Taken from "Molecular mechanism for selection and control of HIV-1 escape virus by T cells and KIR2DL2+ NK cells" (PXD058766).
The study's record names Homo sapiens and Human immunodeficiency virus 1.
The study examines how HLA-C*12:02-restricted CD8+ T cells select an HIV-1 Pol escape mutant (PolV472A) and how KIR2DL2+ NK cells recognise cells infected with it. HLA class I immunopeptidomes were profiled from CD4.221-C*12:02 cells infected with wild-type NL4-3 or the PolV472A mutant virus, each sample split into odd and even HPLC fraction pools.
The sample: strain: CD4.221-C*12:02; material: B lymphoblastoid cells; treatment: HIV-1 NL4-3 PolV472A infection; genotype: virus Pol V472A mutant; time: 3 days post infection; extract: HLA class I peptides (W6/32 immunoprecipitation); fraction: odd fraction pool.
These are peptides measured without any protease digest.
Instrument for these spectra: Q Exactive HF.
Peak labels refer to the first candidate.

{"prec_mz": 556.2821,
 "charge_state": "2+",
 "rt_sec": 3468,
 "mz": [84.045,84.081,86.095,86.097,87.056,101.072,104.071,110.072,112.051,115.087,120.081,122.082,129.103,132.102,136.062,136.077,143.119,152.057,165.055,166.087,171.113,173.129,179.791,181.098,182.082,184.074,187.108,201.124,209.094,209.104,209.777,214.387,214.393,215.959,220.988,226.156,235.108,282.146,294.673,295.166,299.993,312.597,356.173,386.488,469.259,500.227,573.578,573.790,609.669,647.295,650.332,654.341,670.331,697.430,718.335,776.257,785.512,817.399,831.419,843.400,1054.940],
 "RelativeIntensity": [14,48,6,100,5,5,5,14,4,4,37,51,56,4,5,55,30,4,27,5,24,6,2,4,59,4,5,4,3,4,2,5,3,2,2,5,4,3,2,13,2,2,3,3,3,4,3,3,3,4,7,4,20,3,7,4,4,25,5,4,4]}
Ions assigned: y1 +Y at 182.082; y2 +L at 295.166; y5 +HAF at 650.332; b2 +VA at 171.113; b6 at 670.331; b7 +F at 817.399; a2 at 143.119; int HA at 209.104; int AY at 235.108; int HAF at 356.173; int HAFL at 469.259; int AYQH at 500.227; immonium Q-NH3 at 84.045; immonium L/I at 86.097; immonium Q at 101.072; immonium H at 110.072; immonium F at 120.081; immonium Y at 136.077
Potential peptides:
  VAYQHAFLY, probability 0.95
Formula: C55H74N12O13
Calculated monoisotopic mass: 1110.5498 Da
Bond coverage: 5 of 8
Precursor neutral mass: 1110.550 Da